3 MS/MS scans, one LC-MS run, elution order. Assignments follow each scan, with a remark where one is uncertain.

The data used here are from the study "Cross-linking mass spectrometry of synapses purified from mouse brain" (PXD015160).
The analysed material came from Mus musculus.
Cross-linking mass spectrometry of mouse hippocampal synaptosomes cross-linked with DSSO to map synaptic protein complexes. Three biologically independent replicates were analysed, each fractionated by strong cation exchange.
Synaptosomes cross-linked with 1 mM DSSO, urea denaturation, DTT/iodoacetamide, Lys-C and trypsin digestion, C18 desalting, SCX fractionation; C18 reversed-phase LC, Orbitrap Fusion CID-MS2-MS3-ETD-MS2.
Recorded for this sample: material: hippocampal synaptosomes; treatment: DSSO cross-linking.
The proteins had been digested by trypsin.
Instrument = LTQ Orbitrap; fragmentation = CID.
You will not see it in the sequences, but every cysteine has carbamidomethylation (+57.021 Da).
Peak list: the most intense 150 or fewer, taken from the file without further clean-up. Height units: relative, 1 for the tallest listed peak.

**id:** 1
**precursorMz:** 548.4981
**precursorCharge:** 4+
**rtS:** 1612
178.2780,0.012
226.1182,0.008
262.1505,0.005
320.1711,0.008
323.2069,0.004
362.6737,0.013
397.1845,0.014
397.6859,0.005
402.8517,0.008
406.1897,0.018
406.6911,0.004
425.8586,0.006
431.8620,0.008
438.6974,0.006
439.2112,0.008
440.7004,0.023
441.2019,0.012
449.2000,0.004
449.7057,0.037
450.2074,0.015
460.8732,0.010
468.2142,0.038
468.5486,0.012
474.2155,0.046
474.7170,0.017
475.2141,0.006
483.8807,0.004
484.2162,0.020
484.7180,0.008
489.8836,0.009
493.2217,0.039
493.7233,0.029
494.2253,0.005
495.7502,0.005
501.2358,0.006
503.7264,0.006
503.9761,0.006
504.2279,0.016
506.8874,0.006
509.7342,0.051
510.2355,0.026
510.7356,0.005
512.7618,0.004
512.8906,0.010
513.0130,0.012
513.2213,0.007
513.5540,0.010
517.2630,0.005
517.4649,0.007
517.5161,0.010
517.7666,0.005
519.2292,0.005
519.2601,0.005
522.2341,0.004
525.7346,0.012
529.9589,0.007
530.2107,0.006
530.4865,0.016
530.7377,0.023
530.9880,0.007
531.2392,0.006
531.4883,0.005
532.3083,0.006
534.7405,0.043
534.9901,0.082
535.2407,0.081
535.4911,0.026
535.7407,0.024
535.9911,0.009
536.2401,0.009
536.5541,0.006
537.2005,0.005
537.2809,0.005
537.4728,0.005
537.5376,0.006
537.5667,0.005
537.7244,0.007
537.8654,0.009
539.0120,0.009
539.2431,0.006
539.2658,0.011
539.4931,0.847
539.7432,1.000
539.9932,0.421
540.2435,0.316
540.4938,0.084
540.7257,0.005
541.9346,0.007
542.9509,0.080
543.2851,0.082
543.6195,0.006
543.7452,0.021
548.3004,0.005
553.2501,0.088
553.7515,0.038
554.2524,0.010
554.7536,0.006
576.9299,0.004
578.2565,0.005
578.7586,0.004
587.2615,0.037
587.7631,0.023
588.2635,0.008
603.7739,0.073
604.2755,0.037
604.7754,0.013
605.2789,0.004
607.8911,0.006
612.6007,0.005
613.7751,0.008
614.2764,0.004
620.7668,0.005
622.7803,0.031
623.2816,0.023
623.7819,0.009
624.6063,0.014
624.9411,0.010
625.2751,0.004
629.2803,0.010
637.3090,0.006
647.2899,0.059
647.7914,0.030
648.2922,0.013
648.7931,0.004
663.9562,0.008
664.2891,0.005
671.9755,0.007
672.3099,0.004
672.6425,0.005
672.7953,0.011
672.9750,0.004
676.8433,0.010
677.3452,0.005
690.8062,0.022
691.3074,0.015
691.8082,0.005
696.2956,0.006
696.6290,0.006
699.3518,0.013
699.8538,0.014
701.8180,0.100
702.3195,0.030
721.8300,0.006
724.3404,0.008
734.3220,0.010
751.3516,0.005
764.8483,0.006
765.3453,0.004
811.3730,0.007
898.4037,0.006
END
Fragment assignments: 320.17 (b2), 362.67 (b6^2), 397.18 (b7-H2O^2), 397.69 (b7-H2O^2 iso1), 402.85 (y12^3), 406.19 (b7^2), 406.69 (b7^2 iso1), 431.86 (y13^3), 438.70 (y8^2), 440.70 (b8-H2O^2), 441.20 (b8-H2O^2 iso1), 449.71 (b8^2), 450.21 (b8^2 iso1), 460.87 (y14^3), 474.22 (y9^2), 474.72 (y9^2 iso1), 475.21 (y9^2 iso2), 484.22 (b9-H2O^2), 484.72 (b9-H2O^2 iso1), 489.88 (y15^3), 493.22 (b9^2), 493.72 (b9^2 iso1), 494.23 (b9^2 iso2), 509.73 (y10^2), 510.24 (y10^2 iso1), 510.74 (y10^2 iso2), 534.74 (b10-H2O^2), 543.75 (b10^2), 553.25 (y11^2), 553.75 (y11^2 iso1), 554.25 (y11^2 iso2), 554.75 (y11^2 iso3), 578.26 (b11-H2O^2), 578.76 (b11-H2O^2 iso1), 587.26 (b11^2), 587.76 (b11^2 iso1), 588.26 (b11^2 iso2), 603.77 (y12^2), 604.28 (y12^2 iso1), 604.78 (y12^2 iso2), 605.28 (y12^2 iso3), 613.78 (b12-H2O^2), 614.28 (b12-H2O^2 iso1), 622.78 (b12^2), 623.28 (b12^2 iso1), 623.78 (b12^2 iso2), 624.61 (y19^3), 624.94 (y19^3 iso1), 625.28 (y19^3 iso2), 637.31 (b5), 647.29 (y13^2), 647.79 (y13^2 iso1), 648.29 (y13^2 iso2), 648.79 (y13^2 iso3), 690.81 (y14^2), 691.31 (y14^2 iso1), 691.81 (y14^2 iso2), 702.32 (y15-CH4SO^2), 724.34 (b6), 734.32 (y15^2), 811.37 (b7), 898.40 (b8)
Possible peptides:
#1 YRPGYSSSSTSAAM[Oxidation]PH[Oxidation]SSSAK (0.20)
#2 YRPGYSSSSTSAAM[Oxidation]P[Oxidation]HSSSAK (0.15)
#3 something else (0.65)
Too few site-determining ions to place the modification firmly.

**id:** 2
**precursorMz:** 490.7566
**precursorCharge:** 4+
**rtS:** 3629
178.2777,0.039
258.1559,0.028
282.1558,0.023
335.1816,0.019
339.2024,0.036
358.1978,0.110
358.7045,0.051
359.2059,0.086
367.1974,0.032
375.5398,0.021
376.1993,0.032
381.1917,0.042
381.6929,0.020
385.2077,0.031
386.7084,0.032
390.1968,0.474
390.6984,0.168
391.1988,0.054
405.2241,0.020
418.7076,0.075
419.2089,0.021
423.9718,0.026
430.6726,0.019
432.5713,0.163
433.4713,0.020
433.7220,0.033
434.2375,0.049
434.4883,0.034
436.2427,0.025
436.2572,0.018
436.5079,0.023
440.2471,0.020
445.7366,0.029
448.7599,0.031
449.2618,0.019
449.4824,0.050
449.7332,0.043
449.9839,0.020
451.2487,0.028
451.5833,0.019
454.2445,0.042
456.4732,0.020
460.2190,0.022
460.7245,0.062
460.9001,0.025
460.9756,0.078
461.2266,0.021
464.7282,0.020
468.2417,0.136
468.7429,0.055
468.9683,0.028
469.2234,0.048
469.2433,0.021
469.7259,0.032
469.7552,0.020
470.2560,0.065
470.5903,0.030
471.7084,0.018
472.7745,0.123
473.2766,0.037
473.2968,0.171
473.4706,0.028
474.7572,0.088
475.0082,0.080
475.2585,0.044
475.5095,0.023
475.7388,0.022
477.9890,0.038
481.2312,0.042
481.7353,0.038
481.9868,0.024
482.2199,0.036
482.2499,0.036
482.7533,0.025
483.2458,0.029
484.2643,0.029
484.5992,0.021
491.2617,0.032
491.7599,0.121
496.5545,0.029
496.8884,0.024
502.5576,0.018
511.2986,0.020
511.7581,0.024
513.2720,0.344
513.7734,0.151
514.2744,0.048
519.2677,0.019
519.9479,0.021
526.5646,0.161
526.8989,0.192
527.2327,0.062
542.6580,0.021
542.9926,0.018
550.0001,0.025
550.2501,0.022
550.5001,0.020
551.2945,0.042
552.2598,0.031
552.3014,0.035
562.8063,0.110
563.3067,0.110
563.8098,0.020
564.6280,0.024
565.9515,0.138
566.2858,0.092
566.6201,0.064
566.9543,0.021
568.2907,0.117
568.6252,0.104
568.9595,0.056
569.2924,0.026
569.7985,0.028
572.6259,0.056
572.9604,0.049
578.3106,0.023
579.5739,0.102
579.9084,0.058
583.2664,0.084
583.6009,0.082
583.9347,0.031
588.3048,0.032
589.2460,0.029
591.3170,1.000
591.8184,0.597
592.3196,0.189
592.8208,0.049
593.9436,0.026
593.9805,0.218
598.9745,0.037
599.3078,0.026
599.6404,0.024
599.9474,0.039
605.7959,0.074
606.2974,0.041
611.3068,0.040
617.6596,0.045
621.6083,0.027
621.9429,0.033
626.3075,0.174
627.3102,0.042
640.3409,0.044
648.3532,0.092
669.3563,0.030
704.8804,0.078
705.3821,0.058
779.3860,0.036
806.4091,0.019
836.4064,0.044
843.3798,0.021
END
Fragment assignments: 258.16 (b2), 375.54 (y10^3), 381.19 (b6-H2O^2), 381.69 (b6-H2O^2 iso1), 390.20 (b6^2), 390.70 (b6^2 iso1), 391.20 (b6^2 iso2), 405.22 (b3), 418.71 (b7^2), 419.21 (b7^2 iso1), 451.25 (y12^3), 451.58 (y12^3 iso1), 468.24 (b8^2), 468.74 (b8^2 iso1), 469.24 (b8^2 iso2), 469.76 (y8^2), 470.26 (y13^3), 470.59 (y13^3 iso1), 474.76 (p-CH4SO^4), 475.01 (p-CH4SO^4 iso1), 475.26 (p-CH4SO^4 iso2), 475.51 (p-CH4SO^4 iso3), 511.30 (y4), 511.76 (b9^2), 513.27 (y9^2), 513.77 (y9^2 iso1), 514.27 (y9^2 iso2), 519.27 (y14^3), 552.26 (b4), 562.81 (y10^2), 563.31 (y10^2 iso1), 563.81 (y10^2 iso2), 568.29 (y15^3), 568.63 (y15^3 iso1), 568.96 (y15^3 iso2), 569.29 (y15^3 iso3), 591.32 (y11^2), 591.82 (y11^2 iso1), 592.32 (y11^2 iso2), 592.82 (y11^2 iso3), 611.31 (b11^2), 640.34 (y5), 704.88 (y13^2), 705.38 (y13^2 iso1), 779.39 (b6), 836.41 (b7)
Possible peptides:
#1 TRFM[Oxidation]GK[Acetyl]GVSQAVEHINK (0.90)
Modifications: oxidation on M4 and acetylation on K6 | Calculated mass: 1958.9996 Da | Explained intensity: 49% | Residues the ladder does not order: T1-R2, Q10-A11, H14-K17

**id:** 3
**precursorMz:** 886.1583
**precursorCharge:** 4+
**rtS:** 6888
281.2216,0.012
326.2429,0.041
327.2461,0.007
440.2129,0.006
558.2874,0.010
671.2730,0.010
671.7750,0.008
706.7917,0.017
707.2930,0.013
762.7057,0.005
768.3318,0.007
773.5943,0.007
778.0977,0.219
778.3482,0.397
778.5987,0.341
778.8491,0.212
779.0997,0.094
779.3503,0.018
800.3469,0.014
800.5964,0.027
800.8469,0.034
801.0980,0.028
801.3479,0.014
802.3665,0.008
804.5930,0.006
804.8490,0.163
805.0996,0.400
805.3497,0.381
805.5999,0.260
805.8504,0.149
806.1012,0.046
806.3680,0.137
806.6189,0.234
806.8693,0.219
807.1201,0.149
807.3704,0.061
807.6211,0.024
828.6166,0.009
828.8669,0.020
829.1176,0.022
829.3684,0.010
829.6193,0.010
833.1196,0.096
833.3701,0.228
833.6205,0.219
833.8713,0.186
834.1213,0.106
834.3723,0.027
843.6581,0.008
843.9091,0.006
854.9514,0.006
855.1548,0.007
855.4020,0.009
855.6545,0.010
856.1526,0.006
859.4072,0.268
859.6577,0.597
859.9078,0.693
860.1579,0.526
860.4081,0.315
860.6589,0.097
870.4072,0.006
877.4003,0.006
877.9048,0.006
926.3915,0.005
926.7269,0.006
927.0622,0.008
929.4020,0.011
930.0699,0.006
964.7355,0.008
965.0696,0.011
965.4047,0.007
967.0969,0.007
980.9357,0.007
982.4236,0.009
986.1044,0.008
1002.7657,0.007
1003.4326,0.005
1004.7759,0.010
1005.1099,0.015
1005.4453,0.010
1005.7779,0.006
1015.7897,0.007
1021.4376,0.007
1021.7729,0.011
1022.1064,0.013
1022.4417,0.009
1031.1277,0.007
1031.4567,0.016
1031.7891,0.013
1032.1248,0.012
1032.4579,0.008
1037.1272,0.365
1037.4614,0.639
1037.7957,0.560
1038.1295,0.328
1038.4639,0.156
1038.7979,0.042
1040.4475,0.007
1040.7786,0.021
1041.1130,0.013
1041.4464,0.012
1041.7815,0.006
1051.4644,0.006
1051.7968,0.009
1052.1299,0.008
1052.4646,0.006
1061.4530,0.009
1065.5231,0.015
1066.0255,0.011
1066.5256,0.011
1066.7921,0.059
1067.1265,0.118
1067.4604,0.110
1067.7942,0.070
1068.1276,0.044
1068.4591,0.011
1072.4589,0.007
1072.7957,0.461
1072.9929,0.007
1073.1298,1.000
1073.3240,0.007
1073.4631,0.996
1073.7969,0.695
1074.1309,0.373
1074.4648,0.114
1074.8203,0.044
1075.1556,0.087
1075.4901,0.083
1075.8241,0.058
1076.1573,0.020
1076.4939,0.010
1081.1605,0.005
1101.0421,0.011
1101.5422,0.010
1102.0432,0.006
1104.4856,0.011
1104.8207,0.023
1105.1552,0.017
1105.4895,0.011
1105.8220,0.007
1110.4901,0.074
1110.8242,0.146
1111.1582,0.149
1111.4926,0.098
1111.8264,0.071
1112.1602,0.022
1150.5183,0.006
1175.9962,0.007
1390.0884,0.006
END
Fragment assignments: no ion series assigned
Possible peptides: unidentified